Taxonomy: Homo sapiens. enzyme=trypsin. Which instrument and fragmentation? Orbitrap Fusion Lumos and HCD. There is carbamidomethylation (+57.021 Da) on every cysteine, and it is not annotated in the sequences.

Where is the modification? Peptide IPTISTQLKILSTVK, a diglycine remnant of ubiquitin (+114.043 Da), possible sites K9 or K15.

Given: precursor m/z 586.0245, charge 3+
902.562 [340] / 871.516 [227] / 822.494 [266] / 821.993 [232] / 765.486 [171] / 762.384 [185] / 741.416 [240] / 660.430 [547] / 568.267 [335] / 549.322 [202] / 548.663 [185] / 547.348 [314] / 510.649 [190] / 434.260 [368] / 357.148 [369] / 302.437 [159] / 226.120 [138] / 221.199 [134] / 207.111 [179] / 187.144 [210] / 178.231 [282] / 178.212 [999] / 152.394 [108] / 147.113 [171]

The site turns out to be K9: IPTISTQLK[+114.0429]ILSTVK. The signal assigned to y4 at 434.260, y5 at 547.348 and y6 at 660.430 is compatible with K9 and not with K15.

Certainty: 99%
Ion assignments:
* 147.113 = y1
* 434.260 = y4
* 547.348 = y5
* 660.430 = y6
* 741.416 = b7
* 821.993 = y14 2+
* 822.494 = y14 2+ isotope
* 902.562 = y7